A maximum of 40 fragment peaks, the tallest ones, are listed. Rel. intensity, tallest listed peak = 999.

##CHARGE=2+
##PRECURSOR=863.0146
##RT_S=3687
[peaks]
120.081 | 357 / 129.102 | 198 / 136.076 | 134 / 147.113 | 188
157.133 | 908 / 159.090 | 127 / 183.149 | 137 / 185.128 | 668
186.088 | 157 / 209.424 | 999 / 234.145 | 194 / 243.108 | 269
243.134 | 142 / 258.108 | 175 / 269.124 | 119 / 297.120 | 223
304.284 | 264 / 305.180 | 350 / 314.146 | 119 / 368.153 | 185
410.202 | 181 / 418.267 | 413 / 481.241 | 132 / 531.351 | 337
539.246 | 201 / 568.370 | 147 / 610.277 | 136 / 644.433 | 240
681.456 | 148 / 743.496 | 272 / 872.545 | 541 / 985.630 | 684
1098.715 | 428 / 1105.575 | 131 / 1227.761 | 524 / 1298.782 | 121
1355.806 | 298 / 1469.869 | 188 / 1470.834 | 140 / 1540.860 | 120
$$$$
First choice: AIANGAELLEVLLLASK
Estimated confidence: 0.99
Alternative assignments: none found
Modified residues: none | Formula: C78H137N19O24 | Calculated monoisotopic mass: 1724.0084 Da | Mass error: +3.6 ppm | Explained intensity: 70% | Cleavages seen: 15 of 16 | Protein: Importin-beta N-terminal domain-containing protein (TGGT1_253730, S7VVD4) | Taxon: Toxoplasma gondii | Neutral mass: 1724.015 Da | Order not shown by the fragments: A1-I2
Ion assignments:
| m/z | ion |
|---|---|
| 129.102 | y(1)-H2O |
| 147.113 | y(1) |
| 157.133 | a(2) |
| 185.128 | b(2) |
| 186.088 | internal AN |
| 234.145 | y(2) |
| 243.108 | internal ANG |
| 243.134 | internal EL |
| 258.108 | internal GAE |
| 305.180 | y(3) |
| 314.146 | internal ANGA |
| 410.202 | b(5)-NH3 |
| 418.267 | y(4) |
| 481.241 | b(6)-NH3 |
| 531.351 | y(5) |
| 610.277 | b(7)-NH3 |
| 644.433 | y(6) |
| 743.496 | y(7) |
| 872.545 | y(8) |
| 985.630 | y(9) |
| 1098.715 | y(10) |
| 1227.761 | y(11) |
| 1298.782 | y(12) |
| 1355.806 | y(13) |
| 1469.869 | y(14) |

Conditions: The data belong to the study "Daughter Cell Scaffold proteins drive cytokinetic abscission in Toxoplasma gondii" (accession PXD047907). The sample originates from Toxoplasma gondii GT1. Recorded for this sample: material: tachyzoites. Digest: trypsin. Mass spectrometer: Q Exactive.